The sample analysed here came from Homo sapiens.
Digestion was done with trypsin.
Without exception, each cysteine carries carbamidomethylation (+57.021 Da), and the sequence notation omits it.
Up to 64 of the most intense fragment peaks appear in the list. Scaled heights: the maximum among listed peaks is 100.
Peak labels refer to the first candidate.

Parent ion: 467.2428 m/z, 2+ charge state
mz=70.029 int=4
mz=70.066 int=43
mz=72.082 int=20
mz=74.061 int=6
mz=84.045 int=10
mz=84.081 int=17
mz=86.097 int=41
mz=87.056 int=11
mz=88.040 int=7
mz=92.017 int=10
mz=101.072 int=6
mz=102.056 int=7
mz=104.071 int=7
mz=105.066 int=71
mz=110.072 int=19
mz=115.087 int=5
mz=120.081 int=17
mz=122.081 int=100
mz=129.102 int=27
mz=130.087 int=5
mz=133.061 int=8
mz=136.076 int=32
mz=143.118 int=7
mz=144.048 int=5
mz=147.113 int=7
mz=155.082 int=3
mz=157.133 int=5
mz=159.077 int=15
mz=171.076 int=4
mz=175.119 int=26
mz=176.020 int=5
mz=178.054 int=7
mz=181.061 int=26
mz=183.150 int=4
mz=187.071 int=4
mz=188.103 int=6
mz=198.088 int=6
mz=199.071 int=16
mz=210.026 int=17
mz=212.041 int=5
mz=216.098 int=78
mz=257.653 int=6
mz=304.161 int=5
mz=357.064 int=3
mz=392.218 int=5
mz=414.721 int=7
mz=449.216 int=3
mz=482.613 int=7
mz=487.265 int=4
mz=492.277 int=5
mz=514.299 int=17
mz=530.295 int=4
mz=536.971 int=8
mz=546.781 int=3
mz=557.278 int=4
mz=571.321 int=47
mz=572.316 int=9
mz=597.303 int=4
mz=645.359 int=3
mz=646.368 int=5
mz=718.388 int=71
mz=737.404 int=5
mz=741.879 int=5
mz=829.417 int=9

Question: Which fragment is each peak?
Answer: 175.12: y1 | 304.16: y2 | 514.30: y4 | 257.65: y4^2 | 571.32: y5 | 718.39: y6 | 216.10: b2 | 829.42: y7-17 | 414.72: y7-18^2 | 198.09: b2-18 | 199.07: b2-17 | 188.10: a2 | 155.08: internal GP | 70.07: Imm-P | 84.05: Imm-E-18 | 86.10: Imm-L/I | 101.07: Imm-Q | 102.06: Imm-E | 120.08: Imm-F

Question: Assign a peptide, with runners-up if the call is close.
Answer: SQFGPIER [99%]

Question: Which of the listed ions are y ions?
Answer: y1, y2, y4, y5 and y6.

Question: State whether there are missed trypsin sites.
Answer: No missed cleavages.